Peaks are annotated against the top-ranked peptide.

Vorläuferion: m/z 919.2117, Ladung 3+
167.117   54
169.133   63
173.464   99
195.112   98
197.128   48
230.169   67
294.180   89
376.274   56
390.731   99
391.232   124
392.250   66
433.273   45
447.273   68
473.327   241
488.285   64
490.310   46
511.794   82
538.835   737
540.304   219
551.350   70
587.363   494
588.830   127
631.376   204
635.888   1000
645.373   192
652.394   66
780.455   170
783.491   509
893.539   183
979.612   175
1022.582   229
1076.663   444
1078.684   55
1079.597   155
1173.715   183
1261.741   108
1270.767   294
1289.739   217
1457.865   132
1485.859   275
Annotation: int(PP-CO) 167.12, int(PV-CO) 169.13, int(PP) 195.11, int(PV) 197.13, cleaved tag 230.17, int(PVP) 294.18, y1 376.27, b5^2 390.73, int(PVPP) 391.23, y5^2 392.25, y6-NH3^2 433.27, b6^2 447.27, y2 473.33, int(PVPPP) 488.29, y7^2 490.31, b7^2 511.79, y8^2 538.84, b8^2 540.30, b3 551.35, b9^2 588.83, y10^2 635.89, b10^2 645.37, b4 652.39, b5 780.46, y5 783.49, b6 893.54, y7 979.61, b7 1022.58, y8 1076.66, b8 1079.60, y9 1173.72, a10 1261.74, y10 1270.77, b10 1289.74, a12 1457.87, b12 1485.86
Plausible peptides: {"(tmt)-ALHTQIEGPIPVPPPPVPVNPK(tmt)": "99%"}
Theoretical neutral mass: 2754.6202 Da
Precursor mass error: -2.5 ppm
Matched intensity: 89%
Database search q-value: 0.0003
From protein: Uncharacterized protein (CTHT_0068610, G0SH41)
Location: 50-71
Taxon: Chaetomium thermophilum
Observed mass: 2754.613 Da
Residues the ladder does not order: A1-H3, P11-V12, P16-V17, P18-N20

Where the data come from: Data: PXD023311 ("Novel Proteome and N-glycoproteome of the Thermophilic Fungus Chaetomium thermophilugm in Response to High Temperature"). Sample from Thermochaetoides thermophila. Recorded for this sample: strain: CGMCC 3.17990; material: mycelium; medium: CCM medium; time: 3 days growth; temperature: 30, 50 and 55 °C mixed in one TMT set; fraction: 17. The proteins were cleaved with trypsin. MS instrument: Q Exactive Plus | fragmentation: HCD.